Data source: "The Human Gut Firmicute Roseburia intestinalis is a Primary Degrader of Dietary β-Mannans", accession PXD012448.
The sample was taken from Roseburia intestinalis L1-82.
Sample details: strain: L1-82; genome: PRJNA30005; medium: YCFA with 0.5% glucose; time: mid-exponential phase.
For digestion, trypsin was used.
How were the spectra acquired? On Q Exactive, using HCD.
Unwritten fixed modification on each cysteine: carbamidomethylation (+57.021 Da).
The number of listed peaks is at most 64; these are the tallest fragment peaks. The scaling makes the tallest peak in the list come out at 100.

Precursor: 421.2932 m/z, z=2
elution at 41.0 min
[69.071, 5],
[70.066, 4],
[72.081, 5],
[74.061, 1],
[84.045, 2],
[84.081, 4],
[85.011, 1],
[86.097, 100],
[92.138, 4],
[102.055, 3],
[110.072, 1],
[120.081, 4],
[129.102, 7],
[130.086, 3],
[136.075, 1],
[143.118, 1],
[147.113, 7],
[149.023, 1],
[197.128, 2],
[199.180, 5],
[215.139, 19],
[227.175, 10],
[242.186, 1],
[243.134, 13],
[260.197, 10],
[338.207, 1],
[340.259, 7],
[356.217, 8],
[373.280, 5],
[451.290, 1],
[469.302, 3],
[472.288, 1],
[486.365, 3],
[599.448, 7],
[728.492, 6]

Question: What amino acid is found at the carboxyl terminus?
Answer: Lysine, written K.

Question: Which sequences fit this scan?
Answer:
- IEILLLK, probable, 90%
- LEILLLK, outside chance, 5%

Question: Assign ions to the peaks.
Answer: 84.05 -> E-H2O immonium; 84.08 -> K-NH3 immonium; 86.10 -> L/I immonium; 102.06 -> E immonium; 129.10 -> y1-H2O; 130.09 -> y1-NH3; 147.11 -> y1; 199.18 -> int. IL-CO; 215.14 -> a2; 227.18 -> int. IL; 242.19 -> y2-H2O; 243.13 -> b2; 260.20 -> y2; 338.21 -> b3-H2O; 340.26 -> int. ILL; 356.22 -> b3; 373.28 -> y3; 451.29 -> b4-H2O; 469.30 -> b4; 486.37 -> y4; 599.45 -> y5; 728.49 -> y6